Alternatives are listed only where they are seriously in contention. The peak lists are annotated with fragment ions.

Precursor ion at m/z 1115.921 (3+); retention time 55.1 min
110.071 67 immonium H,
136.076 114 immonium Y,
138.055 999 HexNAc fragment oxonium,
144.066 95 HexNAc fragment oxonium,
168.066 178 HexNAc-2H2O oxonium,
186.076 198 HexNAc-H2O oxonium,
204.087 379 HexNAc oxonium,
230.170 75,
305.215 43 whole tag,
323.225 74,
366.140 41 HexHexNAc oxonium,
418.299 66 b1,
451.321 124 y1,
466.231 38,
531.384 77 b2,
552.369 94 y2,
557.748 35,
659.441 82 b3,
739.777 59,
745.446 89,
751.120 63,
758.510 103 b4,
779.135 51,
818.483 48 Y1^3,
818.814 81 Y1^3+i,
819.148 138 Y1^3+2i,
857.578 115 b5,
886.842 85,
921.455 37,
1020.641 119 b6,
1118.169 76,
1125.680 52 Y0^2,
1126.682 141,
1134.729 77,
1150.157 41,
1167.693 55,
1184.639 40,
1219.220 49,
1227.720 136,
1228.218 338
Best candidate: (+304.21)-LLQVVYLHSNN(+1095.40)ITK(+304.21)
Reliability: 90%
Intensity explained: 67%; Backbone bonds with an ion: 8 of 13; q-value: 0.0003; Species: Homo sapiens; Observed mass: 3344.741 Da

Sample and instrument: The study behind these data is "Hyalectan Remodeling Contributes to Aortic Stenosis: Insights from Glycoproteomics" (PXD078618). Source organism: Homo sapiens. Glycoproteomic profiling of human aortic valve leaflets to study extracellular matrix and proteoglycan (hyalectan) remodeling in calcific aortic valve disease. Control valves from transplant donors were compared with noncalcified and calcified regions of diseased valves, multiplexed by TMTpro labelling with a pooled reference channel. The proteins underwent trypsin digestion. Spectra were acquired by HCD fragmentation; the instrument was Orbitrap Ascend.